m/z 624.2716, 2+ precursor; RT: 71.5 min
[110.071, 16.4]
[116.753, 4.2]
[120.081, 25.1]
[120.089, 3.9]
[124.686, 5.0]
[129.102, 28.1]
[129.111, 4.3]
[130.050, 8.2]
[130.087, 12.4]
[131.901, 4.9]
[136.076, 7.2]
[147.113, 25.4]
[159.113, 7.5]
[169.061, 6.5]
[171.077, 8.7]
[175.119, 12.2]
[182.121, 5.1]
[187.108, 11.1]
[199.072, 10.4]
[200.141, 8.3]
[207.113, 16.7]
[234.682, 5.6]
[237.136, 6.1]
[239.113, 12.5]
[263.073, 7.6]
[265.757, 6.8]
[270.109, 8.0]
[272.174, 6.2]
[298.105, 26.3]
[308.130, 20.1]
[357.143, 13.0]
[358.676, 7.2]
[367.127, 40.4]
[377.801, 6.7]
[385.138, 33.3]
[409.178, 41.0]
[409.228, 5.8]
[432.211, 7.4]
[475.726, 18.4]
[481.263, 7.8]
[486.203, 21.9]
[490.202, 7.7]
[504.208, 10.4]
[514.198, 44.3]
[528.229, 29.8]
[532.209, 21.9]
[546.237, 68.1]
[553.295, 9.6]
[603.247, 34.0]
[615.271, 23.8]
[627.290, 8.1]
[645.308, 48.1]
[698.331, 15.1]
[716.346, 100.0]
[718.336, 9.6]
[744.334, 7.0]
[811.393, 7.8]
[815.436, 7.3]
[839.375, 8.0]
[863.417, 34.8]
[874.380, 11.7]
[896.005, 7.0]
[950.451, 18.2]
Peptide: (pyro)-QGESFAVHTC(cm)K
Probability: 0.99
Also possible: none
PTMs: cyclisation to pyroglutamate on the N-terminus and carboxymethylation on C10; Molecular formula: C53H78N14O19S; Intensity explained: 75%; Bonds covered: 9 of 10; Observed mass: 1246.529 Da; Order taken from the database: Q1-G2
Annotated peaks:
[110.071, 16.4] <Imm-H>
[116.753, 4.2] <?>
[120.081, 25.1] <Imm-F>
[120.089, 3.9] <?>
[124.686, 5.0] <?>
[129.102, 28.1] <y1-H2O>
[129.111, 4.3] <?>
[130.050, 8.2] <?>
[130.087, 12.4] <y1-NH3>
[131.901, 4.9] <?>
[136.076, 7.2] <?>
[147.113, 25.4] <y1>
[159.113, 7.5] <?>
[169.061, 6.5] <b2>
[171.077, 8.7] <?>
[175.119, 12.2] <?>
[182.121, 5.1] <?>
[187.108, 11.1] <?>
[199.072, 10.4] <?>
[200.141, 8.3] <?>
[207.113, 16.7] <?>
[234.682, 5.6] <?>
[237.136, 6.1] <int. VH>
[239.113, 12.5] <int. HT>
[263.073, 7.6] <int. TC(cm)>
[265.757, 6.8] <?>
[270.109, 8.0] <a3>
[272.174, 6.2] <?>
[298.105, 26.3] <b3>
[308.130, 20.1] <y2>
[357.143, 13.0] <a4>
[358.676, 7.2] <y6^2>
[367.127, 40.4] <b4-H2O>
[377.801, 6.7] <?>
[385.138, 33.3] <b4>
[409.178, 41.0] <y3>
[409.228, 5.8] <?>
[432.211, 7.4] <y7^2>
[475.726, 18.4] <y8^2>
[481.263, 7.8] <?>
[486.203, 21.9] <?>
[490.202, 7.7] <?>
[504.208, 10.4] <?>
[514.198, 44.3] <b5-H2O>
[528.229, 29.8] <y4-H2O>
[532.209, 21.9] <b5>
[546.237, 68.1] <y4>
[553.295, 9.6] <?>
[603.247, 34.0] <b6>
[615.271, 23.8] <p-H2O^2>
[627.290, 8.1] <?>
[645.308, 48.1] <y5>
[698.331, 15.1] <y6-H2O>
[716.346, 100.0] <y6>
[718.336, 9.6] <?>
[744.334, 7.0] <?>
[811.393, 7.8] <?>
[815.436, 7.3] <?>
[839.375, 8.0] <b8>
[863.417, 34.8] <y7>
[874.380, 11.7] <?>
[896.005, 7.0] <?>
[950.451, 18.2] <y8>

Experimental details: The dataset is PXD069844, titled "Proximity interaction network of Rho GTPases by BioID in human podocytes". The sample was obtained from Homo sapiens. Experimental condition: material: immortalized podocytes, streptavidin pulldown; treatment: BioID bait Rac1; genotype: wild type. The sample was digested using trypsin. The experiment used Orbitrap Fusion as its mass spectrometer.